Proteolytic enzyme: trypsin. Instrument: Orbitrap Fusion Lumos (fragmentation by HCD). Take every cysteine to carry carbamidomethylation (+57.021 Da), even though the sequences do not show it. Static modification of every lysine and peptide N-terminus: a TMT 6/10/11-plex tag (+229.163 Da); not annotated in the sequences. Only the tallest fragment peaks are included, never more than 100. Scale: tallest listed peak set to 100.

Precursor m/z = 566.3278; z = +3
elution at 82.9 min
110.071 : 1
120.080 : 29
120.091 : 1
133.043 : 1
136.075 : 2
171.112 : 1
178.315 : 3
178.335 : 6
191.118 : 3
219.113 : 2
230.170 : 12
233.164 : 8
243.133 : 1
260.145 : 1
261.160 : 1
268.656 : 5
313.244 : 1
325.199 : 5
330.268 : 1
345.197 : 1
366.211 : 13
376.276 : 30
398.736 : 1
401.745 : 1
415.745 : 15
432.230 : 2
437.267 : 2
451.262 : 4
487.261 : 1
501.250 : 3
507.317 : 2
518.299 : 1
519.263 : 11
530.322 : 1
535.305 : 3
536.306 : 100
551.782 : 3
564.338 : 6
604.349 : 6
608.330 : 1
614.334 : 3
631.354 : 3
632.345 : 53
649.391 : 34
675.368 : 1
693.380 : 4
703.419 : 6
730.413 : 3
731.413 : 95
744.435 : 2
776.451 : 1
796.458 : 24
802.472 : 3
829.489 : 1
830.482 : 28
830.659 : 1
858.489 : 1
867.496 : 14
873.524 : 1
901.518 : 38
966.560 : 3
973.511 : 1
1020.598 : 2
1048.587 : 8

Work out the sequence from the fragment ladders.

With m/z 566.3278 and charge 3+, the precursor has a neutral mass of 1695.962 Da.

Reading the y ions from the C-terminus, with water plus a proton (19.018) as the start:
y1 376.276: +357.258 = K(+229.16)
y2 536.306: +160.030 = C(+57.02)
y3 649.391: +113.085 = L/I
y4 796.458: +147.067 = F
y5 867.496: +71.038 = A
y6 966.560: +99.064 = V
Difference between MH+ and the last y ion: 730.41 = unidentified residues

b ions in order from the N-terminus, measured from a proton (1.007):
b1 345.197: +344.190 = D with the terminal +229.16
b2 432.230: +87.033 = S
b3 519.263: +87.033 = S
b4 632.345: +113.082 = L/I
b5 731.413: +99.068 = V
b6 830.482: +99.069 = V
b7 901.518: +71.036 = A
b8 1048.587: +147.069 = F
Final b -> MH+ less water: 630.37 = unidentified residues

Peptide matched to the spectrum: DSSLVVAFICK, computed mass 1695.964 Da. The steps do not tell L from I, so the letters chosen there are not shown by the ladders.

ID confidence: 99%
Assignments: 120.080 [immonium F], 133.043 [immonium C(cam)], 171.112 [internal-VA], 191.118 [internal-AF-CO], 219.113 [internal-AF], 230.170 [intact tag], 233.164 [internal-FI-CO], 260.145 [y2-NH3(2+)], 261.160 [internal-FI], 268.656 [y2(2+)], 325.199 [y3(2+)], 345.197 [b1], 376.276 [y1], 398.736 [y4(2+)], 432.230 [b2], 501.250 [b3-H2O], 518.299 [y2-H2O], 519.263 [b3], 536.306 [y2], 604.349 [a4], 614.334 [b4-H2O], 632.345 [b4], 649.391 [y3], 703.419 [a5], 731.413 [b5], 796.458 [y4], 830.482 [b6], 867.496 [y5], 873.524 [a7], 901.518 [b7], 966.560 [y6], 1020.598 [a8], 1048.587 [b8]